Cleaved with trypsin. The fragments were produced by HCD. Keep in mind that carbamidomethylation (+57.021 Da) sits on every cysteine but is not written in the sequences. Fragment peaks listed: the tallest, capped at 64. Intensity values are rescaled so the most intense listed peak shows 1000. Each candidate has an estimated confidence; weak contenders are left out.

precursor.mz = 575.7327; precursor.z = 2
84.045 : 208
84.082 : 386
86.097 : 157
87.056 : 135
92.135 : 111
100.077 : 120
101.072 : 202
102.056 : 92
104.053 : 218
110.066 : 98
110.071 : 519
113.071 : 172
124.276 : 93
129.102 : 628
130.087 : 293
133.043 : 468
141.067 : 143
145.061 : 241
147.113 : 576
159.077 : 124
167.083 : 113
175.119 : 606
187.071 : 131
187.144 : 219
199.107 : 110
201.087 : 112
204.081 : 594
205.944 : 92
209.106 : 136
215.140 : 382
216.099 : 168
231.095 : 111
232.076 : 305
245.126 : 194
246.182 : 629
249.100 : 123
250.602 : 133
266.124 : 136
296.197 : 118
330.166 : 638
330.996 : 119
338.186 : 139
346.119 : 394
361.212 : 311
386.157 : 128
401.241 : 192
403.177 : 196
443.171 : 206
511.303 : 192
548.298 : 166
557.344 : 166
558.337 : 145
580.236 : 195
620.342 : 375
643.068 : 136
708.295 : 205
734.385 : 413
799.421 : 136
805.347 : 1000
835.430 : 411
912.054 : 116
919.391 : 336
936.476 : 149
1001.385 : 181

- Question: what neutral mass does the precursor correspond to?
  Applying (m/z − 1.00728) × 2 yields 1149.451 Da.

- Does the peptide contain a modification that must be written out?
  Modifications to report: none.

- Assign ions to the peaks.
  y6 805.347
y1 175.119
a2 204.081
a1 133.043
b3 346.119
y7 919.391
b2 232.076
M immonium 104.053
Q-NH3 immonium 84.045
b4 443.171
y5 708.295
Q immonium 101.072
y6^2+ 403.177
y4 580.236
N immonium 87.056

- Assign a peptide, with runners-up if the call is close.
  CANPQCMNR
Confidence: 99%